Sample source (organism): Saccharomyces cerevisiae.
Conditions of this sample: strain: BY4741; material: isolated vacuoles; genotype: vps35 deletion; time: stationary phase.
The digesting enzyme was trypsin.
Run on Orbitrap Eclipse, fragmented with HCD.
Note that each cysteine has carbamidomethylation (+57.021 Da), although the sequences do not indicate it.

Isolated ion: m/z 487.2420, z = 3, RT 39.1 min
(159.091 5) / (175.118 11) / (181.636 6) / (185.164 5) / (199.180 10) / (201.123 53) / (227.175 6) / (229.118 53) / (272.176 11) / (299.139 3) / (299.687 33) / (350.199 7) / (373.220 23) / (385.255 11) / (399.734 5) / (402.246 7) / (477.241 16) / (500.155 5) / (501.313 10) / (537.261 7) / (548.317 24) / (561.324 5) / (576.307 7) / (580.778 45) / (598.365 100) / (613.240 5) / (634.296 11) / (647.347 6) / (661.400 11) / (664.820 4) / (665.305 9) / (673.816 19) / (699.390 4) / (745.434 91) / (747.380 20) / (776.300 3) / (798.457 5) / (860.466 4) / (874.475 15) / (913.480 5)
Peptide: LWSCDHIYPLR
Confidence: high
Modifications: only the fixed ones; Elemental formula: C67H98N18O17S; Precursor error: -2.5 ppm; Bonds covered: 9 of 10; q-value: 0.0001; Protein: SAGA complex/transcription factor TFIID complex subunit TAF5 (TAF5, P38129); Location: 593-603; Species: Saccharomyces cerevisiae; Observed mass: 1458.704 Da
Ions assigned: y9²⁺ = 580.778, y4 = 548.317, y10²⁺ = 673.816, y5 = 661.400, b10-H2O²⁺ = 634.296, a2 = 272.176, y3 = 385.255, y1 = 175.118, y10-NH3²⁺ = 665.305, y8²⁺ = 537.261, y6²⁺ = 399.734, y7 = 913.480, int(SCDH) = 500.155, W immonium = 159.091, y6 = 798.457
Probable second peptide in the scan: VEFPVNIR, 2+, precursor 487.28. Ions: b2 = 229.118, y3 = 402.246, y4 = 501.313, y5 = 598.365, y6 = 745.434, y7 = 874.475